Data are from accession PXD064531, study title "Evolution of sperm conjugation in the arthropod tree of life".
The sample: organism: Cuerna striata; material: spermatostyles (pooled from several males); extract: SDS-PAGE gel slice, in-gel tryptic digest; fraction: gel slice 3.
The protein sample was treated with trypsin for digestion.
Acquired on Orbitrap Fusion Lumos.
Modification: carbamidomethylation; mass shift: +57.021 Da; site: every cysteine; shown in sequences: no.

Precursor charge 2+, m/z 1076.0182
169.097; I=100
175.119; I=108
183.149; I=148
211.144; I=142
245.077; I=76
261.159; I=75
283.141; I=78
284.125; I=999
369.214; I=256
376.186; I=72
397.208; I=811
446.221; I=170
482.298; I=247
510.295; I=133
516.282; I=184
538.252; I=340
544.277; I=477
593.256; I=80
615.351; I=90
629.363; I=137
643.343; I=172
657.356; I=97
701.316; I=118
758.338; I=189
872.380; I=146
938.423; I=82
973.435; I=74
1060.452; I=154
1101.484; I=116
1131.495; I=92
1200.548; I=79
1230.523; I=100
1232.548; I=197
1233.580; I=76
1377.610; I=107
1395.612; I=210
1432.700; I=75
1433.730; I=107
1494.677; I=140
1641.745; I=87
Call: LPADLFVYTASTNGYKDEF
Reliability: almost certain
Alternative assignments: -
Modifications: none | Precursor error: +0.5 ppm
Matched peaks:
169.097; I=100 <internal PA>
175.119; I=108 <n/a>
183.149; I=148 <a2+>
211.144; I=142 <b2+>
245.077; I=76 <internal DE>
261.159; I=75 <internal LF>
283.141; I=78 <n/a>
284.125; I=999 <internal PAD>
369.214; I=256 <a4+>
376.186; I=72 <internal DLF>
397.208; I=811 <b4+>
446.221; I=170 <n/a>
482.298; I=247 <a5+>
510.295; I=133 <b5+>
516.282; I=184 <n/a>
538.252; I=340 <y4+>
544.277; I=477 <internal PADLF>
593.256; I=80 <n/a>
615.351; I=90 <n/a>
629.363; I=137 <a6+>
643.343; I=172 <internal PADLFV>
657.356; I=97 <b6+>
701.316; I=118 <y5+>
758.338; I=189 <y6+>
872.380; I=146 <y7+>
938.423; I=82 <n/a>
973.435; I=74 <y8+>
1060.452; I=154 <y9+>
1101.484; I=116 <n/a>
1131.495; I=92 <y10+>
1200.548; I=79 <n/a>
1230.523; I=100 <n/a>
1232.548; I=197 <y11+>
1233.580; I=76 <n/a>
1377.610; I=107 <y12-H2O+>
1395.612; I=210 <y12+>
1432.700; I=75 <b14-H2O+>
1433.730; I=107 <n/a>
1494.677; I=140 <y13+>
1641.745; I=87 <y14+>